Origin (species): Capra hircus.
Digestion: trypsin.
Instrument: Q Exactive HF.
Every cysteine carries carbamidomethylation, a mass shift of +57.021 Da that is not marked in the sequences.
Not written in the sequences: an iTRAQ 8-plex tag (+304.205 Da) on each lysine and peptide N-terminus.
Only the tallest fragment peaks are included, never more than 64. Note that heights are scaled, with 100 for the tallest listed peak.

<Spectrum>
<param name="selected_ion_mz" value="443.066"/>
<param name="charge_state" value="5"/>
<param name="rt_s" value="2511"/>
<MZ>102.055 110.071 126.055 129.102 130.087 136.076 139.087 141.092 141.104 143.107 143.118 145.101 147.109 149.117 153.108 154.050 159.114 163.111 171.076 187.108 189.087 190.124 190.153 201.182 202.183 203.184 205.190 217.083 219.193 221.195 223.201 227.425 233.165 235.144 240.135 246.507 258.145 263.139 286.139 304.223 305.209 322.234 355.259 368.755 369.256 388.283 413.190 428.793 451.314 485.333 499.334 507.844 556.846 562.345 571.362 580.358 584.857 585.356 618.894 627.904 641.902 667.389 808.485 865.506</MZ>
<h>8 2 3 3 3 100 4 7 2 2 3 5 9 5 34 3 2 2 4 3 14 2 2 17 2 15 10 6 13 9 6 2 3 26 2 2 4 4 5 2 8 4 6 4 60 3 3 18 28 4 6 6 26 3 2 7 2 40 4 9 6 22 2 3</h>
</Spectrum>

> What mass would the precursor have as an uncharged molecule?
By the relation M = (m/z − 1.00728) × 5, M is 2210.294 Da.

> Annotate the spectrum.
y1 +K 451.314, y2 +E 580.358, y3 +S 667.389, b1++ +K 369.256, b3++ +FL 499.334, b4++ +D 556.846, b5++ +G 585.356, b6++ +I 641.902, y2-H2O 562.345, VS internal 187.108, SE-CO internal 189.087, SE internal 217.083, YV-CO internal 235.144, YV internal 263.139, LDG internal 286.139, imm(E) 102.055, imm(Y) 136.076, intact tag 305.209

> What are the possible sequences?
1) KFLDGIYVSEK, 99%